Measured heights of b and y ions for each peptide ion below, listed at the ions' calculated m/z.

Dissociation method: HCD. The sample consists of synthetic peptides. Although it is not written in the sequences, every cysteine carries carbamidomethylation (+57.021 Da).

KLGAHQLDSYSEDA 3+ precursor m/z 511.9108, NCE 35
[205.082,100%] [y2]
[242.186,6%] [b2]
[299.208,1%] [b3]
[318.185,11%] [b6++]
[334.124,1%] [y3]
[370.245,3%] [b4]
[374.727,7%] [b7++]
[432.240,32%] [b8++]
[475.756,55%] [b9++]
[507.304,17%] [b5]
[557.288,25%] [b10++]
[600.804,27%] [b11++]
[635.362,12%] [b6]
[665.325,6%] [b12++]
[722.839,6%] [b13++]
[748.446,11%] [b7]
[863.473,16%] [b8]
[950.505,22%] [b9]
[1113.569,8%] [b10]
[1200.601,3%] [b11]

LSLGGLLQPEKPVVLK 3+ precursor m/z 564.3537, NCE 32
[147.113,16%] [y1]
[201.123,40%] [b2]
[260.197,23%] [y2]
[359.265,7%] [y3]
[371.229,1%] [b4]
[428.250,6%] [b5]
[455.292,12%] [y8++]
[519.321,2%] [y9++]
[541.334,4%] [b6]
[555.386,22%] [y5]
[575.863,8%] [y10++]
[632.405,3%] [y11++]
[660.916,14%] [y12++]
[683.481,7%] [y6]
[689.427,56%] [y13++]
[745.969,23%] [y14++]
[782.477,1%] [b8]
[789.485,25%] [y15++]
[812.524,4%] [y7]
[909.577,100%] [y8]
[1037.635,10%] [y9]
[1150.719,8%] [y10]
[1233.720,1%] [b12]

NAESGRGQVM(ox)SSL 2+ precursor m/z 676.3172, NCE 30
[132.102,18%] [y1]
[186.087,99%] [b2]
[219.134,56%] [y2]
[306.166,39%] [y3]
[315.130,64%] [b3]
[400.686,10%] [b8++]
[402.162,8%] [b4]
[450.220,31%] [b9++]
[453.201,34%] [y4]
[523.738,49%] [b10++]
[552.270,13%] [y5]
[567.254,16%] [b11++]
[615.284,24%] [b6]
[800.365,57%] [b8]
[899.433,100%] [b9]
[950.472,28%] [y9]
[1037.504,77%] [y10]
[1046.468,75%] [b10]
[1133.500,22%] [b11]
[1166.547,39%] [y11]

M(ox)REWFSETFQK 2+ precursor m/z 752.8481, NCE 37
[147.113,100%] [y1]
[275.171,51%] [y2]
[304.144,8%] [b2]
[370.185,8%] [y6++]
[422.240,34%] [y3]
[427.187,15%] [b6++]
[433.186,15%] [b3]
[491.708,6%] [b7++]
[523.287,34%] [y4]
[542.232,8%] [b8++]
[619.266,34%] [b4]
[652.330,8%] [y5]
[739.362,25%] [y6]
[766.334,70%] [b5]
[853.366,32%] [b6]
[886.430,9%] [y7]
[982.409,70%] [b7]
[1072.510,6%] [y8]
[1083.456,49%] [b8]
[1201.552,8%] [y9]
[1230.525,21%] [b9]
[1358.583,6%] [b10]

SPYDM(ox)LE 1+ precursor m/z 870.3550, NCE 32
[185.092,38%] [b2]
[261.145,10%] [y2]
[348.155,39%] [b3]
[408.180,23%] [y3]
[463.182,100%] [b4]
[610.218,70%] [b5]
[723.302,28%] [b6]
[783.323,26%] [y6]

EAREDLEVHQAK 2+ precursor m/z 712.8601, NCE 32
[147.113,7%] [y1]
[218.150,12%] [y2]
[346.208,25%] [y3]
[357.188,5%] [b3]
[483.267,22%] [y4]
[540.259,61%] [b9++]
[582.336,11%] [y5]
[601.258,21%] [b5]
[604.289,100%] [b10++]
[639.807,53%] [b11++]
[648.339,27%] [y11++]
[711.378,3%] [y6]
[714.342,5%] [b6]
[824.462,7%] [y7]
[843.384,47%] [b7]
[939.489,2%] [y8]
[942.453,61%] [b8]
[1079.512,45%] [b9]
[1207.570,8%] [b10]

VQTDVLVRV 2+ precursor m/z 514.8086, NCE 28
[228.134,40%] [b2]
[274.187,7%] [y2]
[329.182,4%] [b3]
[373.256,8%] [y3]
[444.209,2%] [b4]
[456.269,20%] [b8++]
[465.274,5%] [y8++]
[486.340,17%] [y4]
[585.408,15%] [y5]
[700.435,17%] [y6]
[801.483,100%] [y7]
[911.531,2%] [b8]
[929.541,5%] [y8]

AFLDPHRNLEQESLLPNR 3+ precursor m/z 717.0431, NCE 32
[175.119,13%] [y1]
[219.113,35%] [b2]
[332.197,5%] [b3]
[386.215,27%] [y3]
[447.224,5%] [b4]
[476.243,4%] [b8++]
[499.299,13%] [y4]
[532.785,3%] [b9++]
[544.277,1%] [b5]
[597.307,7%] [b10++]
[612.383,10%] [y5]
[661.336,6%] [b11++]
[681.336,2%] [b6]
[699.415,23%] [y6]
[725.857,5%] [b12++]
[734.897,8%] [y12++]
[769.373,5%] [b13++]
[803.426,7%] [y13++]
[825.915,2%] [b14++]
[828.457,12%] [y7]
[837.437,2%] [b7]
[851.953,100%] [y14++]
[909.466,13%] [y15++]
[951.480,2%] [b8]
[956.516,12%] [y8]
[966.008,14%] [y16++]
[1039.542,2%] [y17++]
[1064.564,2%] [b9]
[1085.559,5%] [y9]
[1193.606,4%] [b10]
[1312.686,1%] [y11]

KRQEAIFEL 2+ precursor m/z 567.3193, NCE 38
[132.102,39%] [y1]
[261.145,6%] [y2]
[271.656,5%] [b4++]
[285.203,11%] [b2]
[307.174,24%] [b5++]
[363.716,18%] [b6++]
[408.213,3%] [y3]
[413.262,5%] [b3]
[437.251,3%] [b7++]
[501.772,3%] [b8++]
[542.305,38%] [b4]
[613.342,97%] [b5]
[726.426,100%] [b6]
[873.494,45%] [b7]
[1002.537,26%] [b8]

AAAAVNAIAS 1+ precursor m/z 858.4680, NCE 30
[214.119,29%] [b3]
[285.156,92%] [b4]
[384.224,31%] [b5]
[498.267,28%] [b6]
[569.304,100%] [b7]
[682.388,19%] [b8]

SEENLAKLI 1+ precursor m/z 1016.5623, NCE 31
[217.082,25%] [b2]
[346.124,19%] [b3]
[373.281,53%] [y3]
[444.318,19%] [y4]
[460.167,50%] [b4]
[573.251,70%] [b5]
[644.289,37%] [b6]
[772.384,9%] [b7]
[885.468,100%] [b8]

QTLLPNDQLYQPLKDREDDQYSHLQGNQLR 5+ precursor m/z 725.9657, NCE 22
[230.114,12%] [b2]
[343.198,6%] [b3]
[456.282,6%] [b4]
[587.326,3%] [y5]
[672.344,3%] [y11++]
[715.385,6%] [y6]
[723.371,100%] [b18+++]
[771.384,18%] [y19+++]
[814.070,6%] [y20+++]
[868.425,12%] [y21+++]
[906.119,3%] [y22+++]

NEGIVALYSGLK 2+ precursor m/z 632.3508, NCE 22
[147.113,3%] [y1]
[244.093,45%] [b2]
[301.114,43%] [b3]
[317.218,2%] [y3]
[404.250,5%] [y4]
[414.198,43%] [b4]
[513.267,11%] [b5]
[567.314,12%] [y5]
[584.304,4%] [b6]
[680.398,14%] [y6]
[697.388,3%] [b7]
[751.435,48%] [y7]
[850.503,100%] [y8]
[963.587,11%] [y9]
[1020.609,64%] [y10]